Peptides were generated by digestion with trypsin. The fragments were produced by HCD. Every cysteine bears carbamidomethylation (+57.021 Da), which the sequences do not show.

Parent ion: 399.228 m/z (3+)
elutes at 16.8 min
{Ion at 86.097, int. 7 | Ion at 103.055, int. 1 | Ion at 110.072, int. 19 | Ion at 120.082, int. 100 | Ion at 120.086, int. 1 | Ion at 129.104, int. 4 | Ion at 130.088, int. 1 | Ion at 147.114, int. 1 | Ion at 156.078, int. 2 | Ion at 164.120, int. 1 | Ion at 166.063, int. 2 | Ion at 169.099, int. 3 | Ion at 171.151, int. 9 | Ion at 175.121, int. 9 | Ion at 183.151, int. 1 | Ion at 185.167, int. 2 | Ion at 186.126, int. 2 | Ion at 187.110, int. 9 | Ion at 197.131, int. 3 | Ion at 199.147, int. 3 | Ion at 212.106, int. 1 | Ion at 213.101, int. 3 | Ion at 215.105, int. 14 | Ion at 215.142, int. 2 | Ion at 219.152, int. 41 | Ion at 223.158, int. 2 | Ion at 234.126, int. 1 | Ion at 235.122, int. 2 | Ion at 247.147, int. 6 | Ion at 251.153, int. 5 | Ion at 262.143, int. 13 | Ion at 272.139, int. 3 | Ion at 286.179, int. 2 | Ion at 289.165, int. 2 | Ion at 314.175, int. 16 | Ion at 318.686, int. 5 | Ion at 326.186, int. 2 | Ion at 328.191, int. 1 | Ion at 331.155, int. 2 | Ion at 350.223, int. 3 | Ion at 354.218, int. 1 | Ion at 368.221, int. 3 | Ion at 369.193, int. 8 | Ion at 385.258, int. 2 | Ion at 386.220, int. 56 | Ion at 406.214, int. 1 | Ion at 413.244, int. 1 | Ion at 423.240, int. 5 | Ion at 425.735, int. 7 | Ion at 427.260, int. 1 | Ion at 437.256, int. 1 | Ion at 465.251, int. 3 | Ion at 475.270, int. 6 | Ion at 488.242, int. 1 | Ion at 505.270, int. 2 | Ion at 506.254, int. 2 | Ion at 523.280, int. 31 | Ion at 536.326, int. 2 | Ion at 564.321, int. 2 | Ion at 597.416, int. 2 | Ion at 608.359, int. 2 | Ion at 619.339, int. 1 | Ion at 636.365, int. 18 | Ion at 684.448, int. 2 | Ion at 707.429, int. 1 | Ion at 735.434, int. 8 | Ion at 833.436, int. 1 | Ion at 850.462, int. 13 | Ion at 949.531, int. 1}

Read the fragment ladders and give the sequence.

The precursor is at m/z 399.228, its charge is 3+, and its neutral mass is 1194.662 Da.

Reading the y ions from the C-terminus, with water plus a proton (19.018) as the start:
y1 175.121: +156.103 = R
y2 289.165: +114.044 = N
y3 386.220: +97.055 = P
y4 523.280: +137.060 = H
y5 636.365: +113.085 = L/I
y6 735.434: +99.069 = V
y7 850.462: +115.028 = D
y8 949.531: +99.069 = V
Delta (MH+ - last y): 246.14 = perhaps F + V (order unknown)

Putting the steps together: [246.14]VDVLHPNR. This is not a full sequence. Read L as L or I.

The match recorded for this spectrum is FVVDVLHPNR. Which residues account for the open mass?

FV weighs 246.137, for the gap of 246.14.
Calculated mass 1194.651 Da; observed 1194.662 Da.

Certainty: firm
Fragment assignments:
  175.121 y1
  289.165 y2
  386.220 y3
  523.280 y4
  262.143 y4(2+)
  636.365 y5
  318.686 y5(2+)
  735.434 y6
  368.221 y6(2+)
  850.462 y7
  425.735 y7(2+)
  949.531 y8
  475.270 y8(2+)
  247.147 b2
  272.139 y2-NH3
  369.193 y3-NH3
  505.270 y4-H2O
  506.254 y4-NH3
  619.339 y5-NH3
  833.436 y7-NH3
  219.152 a2
  171.151 int(VV-CO)
  187.110 int(VD-CO)
  199.147 int(VV)
  212.106 int(PN)
  215.105 int(VD)
  223.158 int(LH-CO)
  235.122 int(HP)
  251.153 int(LH)
  314.175 int(VVD)
  328.191 int(DVL)
  350.223 int(VLH)
  413.244 int(VVDV)
  427.260 int(VDVL)
  465.251 int(DVLH)
  86.097 imm L/I
  110.072 imm H
  120.082 imm F